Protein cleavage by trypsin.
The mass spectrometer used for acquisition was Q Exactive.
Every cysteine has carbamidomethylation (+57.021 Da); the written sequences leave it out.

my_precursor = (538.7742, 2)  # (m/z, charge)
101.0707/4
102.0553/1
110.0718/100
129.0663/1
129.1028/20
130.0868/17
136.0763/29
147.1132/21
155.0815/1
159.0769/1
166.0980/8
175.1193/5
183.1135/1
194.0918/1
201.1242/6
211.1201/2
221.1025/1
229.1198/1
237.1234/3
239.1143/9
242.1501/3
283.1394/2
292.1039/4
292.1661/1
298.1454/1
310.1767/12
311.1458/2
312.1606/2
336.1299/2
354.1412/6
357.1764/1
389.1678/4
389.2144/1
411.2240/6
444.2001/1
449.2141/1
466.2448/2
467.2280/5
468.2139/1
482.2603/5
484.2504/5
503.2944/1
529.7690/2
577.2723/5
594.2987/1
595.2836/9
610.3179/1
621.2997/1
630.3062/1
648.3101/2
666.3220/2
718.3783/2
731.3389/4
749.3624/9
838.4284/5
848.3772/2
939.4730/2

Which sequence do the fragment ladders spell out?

Converting the precursor at m/z 538.7742 (2+) to neutral mass gives 1075.534 Da.

Reading the y ions from the C-terminus, with water plus a proton (19.018) as the start:
y1 147.1132: +128.0954 = K
y2 310.1767: +163.0635 = Y
y3 411.2240: +101.0473 = T
y4 482.2603: +71.0363 = A
y5 610.3179: +128.0576 = Q
y7 838.4284: +228.1105 = a gap that fits D + L/I, or E + V, or M + P (order open)
y8 939.4730: +101.0446 = T
Whole peptide (MH+) minus the last y ion: 137.07 = H

Reading the b ions from the N-terminus, with a proton (1.007) as the start:
b2 239.1143: +238.1070 = a gap that fits H + T (order open)
b3 354.1412: +115.0269 = D
b4 467.2280: +113.0868 = L/I
b5 595.2836: +128.0556 = Q
b6 666.3220: +71.0384 = A
Final b -> MH+ less water: 392.21 = a gap, left open

The peptide that matches is HTDLQATYK, with a calculated mass of 1075.530 Da. These steps cannot tell L from I.

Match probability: 99%
Annotation:
y1 147.1132
y2 310.1767
y3 411.2240
y4 482.2603
y5 610.3179
y7 838.4284
y8 939.4730
b2 239.1143
b3 354.1412
b4 467.2280
b5 595.2836
b5(2+) 298.1454
b6 666.3220
y1-H2O 129.1028
y1-NH3 130.0868
y2-H2O 292.1661
b2-H2O 221.1025
b3-H2O 336.1299
b4-H2O 449.2141
b5-H2O 577.2723
b6-H2O 648.3101
b7-H2O 749.3624
a2 211.1201
precursor-H2O(2+) 529.7690
internal DL-CO 201.1242
internal DL 229.1198
internal LQ 242.1501
internal DLQ 357.1764
Q immonium 101.0707
H immonium 110.0718
Y immonium 136.0763